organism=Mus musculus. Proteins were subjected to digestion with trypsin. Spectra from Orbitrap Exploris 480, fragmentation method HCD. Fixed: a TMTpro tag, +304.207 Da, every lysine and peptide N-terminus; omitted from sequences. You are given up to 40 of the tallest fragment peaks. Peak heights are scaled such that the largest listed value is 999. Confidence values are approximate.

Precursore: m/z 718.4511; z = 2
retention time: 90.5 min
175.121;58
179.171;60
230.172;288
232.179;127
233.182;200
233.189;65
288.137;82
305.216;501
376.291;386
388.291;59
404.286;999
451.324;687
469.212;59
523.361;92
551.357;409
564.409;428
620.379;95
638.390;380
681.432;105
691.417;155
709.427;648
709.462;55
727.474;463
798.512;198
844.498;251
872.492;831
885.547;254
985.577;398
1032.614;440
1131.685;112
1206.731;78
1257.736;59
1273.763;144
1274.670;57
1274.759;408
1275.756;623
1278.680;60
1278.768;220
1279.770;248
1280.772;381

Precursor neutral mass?
1434.888 Da [(m/z − 1.00728) × 2].

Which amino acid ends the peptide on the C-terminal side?
Lysine, symbol K.

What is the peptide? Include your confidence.
VFSAYIK (prob. 99%)

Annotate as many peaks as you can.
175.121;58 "?"
179.171;60 "?"
230.172;288 "?"
232.179;127 "?"
233.182;200 "?"
233.189;65 "?"
288.137;82 "?"
305.216;501 "tag ion"
376.291;386 "a1+"
388.291;59 "?"
404.286;999 "b1+"
451.324;687 "y1+"
469.212;59 "internal FSAY"
523.361;92 "a2+"
551.357;409 "b2+"
564.409;428 "y2+"
620.379;95 "b3-H2O+"
638.390;380 "b3+"
681.432;105 "a4+"
691.417;155 "b4-H2O+"
709.427;648 "b4+"
709.462;55 "y3-H2O+"
727.474;463 "y3+"
798.512;198 "y4+"
844.498;251 "a5+"
872.492;831 "b5+"
885.547;254 "y5+"
985.577;398 "b6+"
1032.614;440 "y6+"
1131.685;112 "?"
1206.731;78 "?"
1257.736;59 "?"
1273.763;144 "?"
1274.670;57 "?"
1274.759;408 "?"
1275.756;623 "?"
1278.680;60 "?"
1278.768;220 "?"
1279.770;248 "?"
1280.772;381 "?"

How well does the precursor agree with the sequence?
The calculated m/z equals 718.4439; accordingly, the error equals +10.1 ppm.

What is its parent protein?
Actin-related protein 2/3 complex subunit 1A (Arpc1a, Q9R0Q6), residues 168 to 174.

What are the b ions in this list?
b1, b2, b3, b4, b5 and b6.

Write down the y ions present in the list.
y1, y2, y3, y4, y5 and y6.